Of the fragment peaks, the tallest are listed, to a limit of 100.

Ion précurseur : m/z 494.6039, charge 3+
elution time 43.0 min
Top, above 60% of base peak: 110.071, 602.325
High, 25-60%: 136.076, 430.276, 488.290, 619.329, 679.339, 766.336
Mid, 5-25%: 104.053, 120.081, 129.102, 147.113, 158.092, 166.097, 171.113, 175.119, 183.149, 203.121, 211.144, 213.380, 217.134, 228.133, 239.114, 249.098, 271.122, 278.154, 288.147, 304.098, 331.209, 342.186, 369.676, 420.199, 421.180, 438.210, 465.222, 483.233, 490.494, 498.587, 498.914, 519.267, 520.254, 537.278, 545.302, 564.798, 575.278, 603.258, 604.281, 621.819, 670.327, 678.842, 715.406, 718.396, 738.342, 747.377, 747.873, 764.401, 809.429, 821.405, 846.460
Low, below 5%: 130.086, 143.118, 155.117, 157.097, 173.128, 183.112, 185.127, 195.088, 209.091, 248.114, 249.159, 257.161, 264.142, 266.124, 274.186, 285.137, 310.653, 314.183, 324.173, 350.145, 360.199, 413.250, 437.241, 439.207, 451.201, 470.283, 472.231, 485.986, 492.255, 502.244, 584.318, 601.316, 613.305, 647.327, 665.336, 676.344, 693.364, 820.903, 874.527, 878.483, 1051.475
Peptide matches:
1. QHTAVVGAVMPLMK (prob. 99%)
Modified residues: none
Molecular formula: C65H112N18O17S2
Theoretical neutral mass: 1480.7894 Da
Precursor error: +0.3 ppm
Share of listed intensity explained: 35%
Bond coverage: 10 of 13
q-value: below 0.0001
Protein match: Ketol-acid reductoisomerase (NADP(+)) (ilvC, A0A1H4R2J9)
Location: 110-123
Measured neutral mass: 1480.790 Da
Order not fixed by the main ion series: Q1-H2, T3-A4, P11-L12
Annotated peaks: {"y1": 147.113, "y2": 278.154, "y4": 488.290, "y5": 619.329, "y6": 718.396, "y8": 846.460, "b2": 266.124, "b4": 438.210, "b5": 537.278, "b7": 693.364, "b8": 764.401, "y1-H2O": 129.102, "y1-NH3": 130.086, "b2-H2O": 248.114, "b2-NH3": 249.098, "b3-NH3": 350.145, "b4-H2O": 420.199, "b4-NH3": 421.180, "b5-H2O": 519.267, "b5-NH3": 520.254, "b7-NH3": 676.344, "b8-NH3": 747.377, "internal-VGA": 228.133, "internal-MPL": 342.186, "M immonium": 104.053, "H immonium": 110.071}

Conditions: Taxon: Maribacter sp. MAR_2009_72. Digestion was done with trypsin. Measured on Q Exactive HF (HCD).